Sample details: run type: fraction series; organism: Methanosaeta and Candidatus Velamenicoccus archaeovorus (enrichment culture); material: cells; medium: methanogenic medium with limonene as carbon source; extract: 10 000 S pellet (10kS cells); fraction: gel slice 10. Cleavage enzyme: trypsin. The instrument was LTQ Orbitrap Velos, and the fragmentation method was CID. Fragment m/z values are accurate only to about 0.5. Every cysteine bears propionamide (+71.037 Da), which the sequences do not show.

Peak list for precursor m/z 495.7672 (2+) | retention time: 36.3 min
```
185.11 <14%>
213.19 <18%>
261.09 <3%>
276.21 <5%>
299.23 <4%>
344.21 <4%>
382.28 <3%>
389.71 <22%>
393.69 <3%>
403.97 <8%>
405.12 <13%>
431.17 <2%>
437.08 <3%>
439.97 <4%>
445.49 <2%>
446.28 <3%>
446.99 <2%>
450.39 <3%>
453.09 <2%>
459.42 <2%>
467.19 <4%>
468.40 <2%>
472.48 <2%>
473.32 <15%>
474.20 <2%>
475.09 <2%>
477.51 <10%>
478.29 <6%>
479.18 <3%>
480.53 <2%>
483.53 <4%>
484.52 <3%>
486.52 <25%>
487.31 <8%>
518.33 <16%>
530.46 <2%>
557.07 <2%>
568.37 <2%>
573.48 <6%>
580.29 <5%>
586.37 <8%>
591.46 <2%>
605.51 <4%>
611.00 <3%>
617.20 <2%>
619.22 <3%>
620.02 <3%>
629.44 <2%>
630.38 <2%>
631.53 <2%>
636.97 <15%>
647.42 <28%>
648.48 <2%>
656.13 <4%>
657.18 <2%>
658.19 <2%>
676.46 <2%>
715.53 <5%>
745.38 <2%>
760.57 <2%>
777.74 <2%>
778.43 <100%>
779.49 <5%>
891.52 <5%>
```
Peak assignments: 185.11 [a2], 213.19 [b2], 276.21 [y2], 344.21 [b3], 389.71 [y6++], 405.12 [y3], 446.28 [y7++], 473.32 [b4], 474.20 [b4 isotope], 518.33 [y4], 568.37 [b5-H2O], 586.37 [b5], 629.44 [y5-H2O], 630.38 [y5-NH3], 647.42 [y5], 648.48 [y5 isotope], 715.53 [b6], 778.43 [y6], 779.49 [y6 isotope], 891.52 [y7]
Best hit: VLMEIETR
Probability: 99%
Not ruled out: nothing close
Mods: none
Elemental formula: C42H75N11O14S
Error: -1.7 ppm
Cleavages seen: 6 of 7
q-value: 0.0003
Precursor neutral mass: 989.520 Da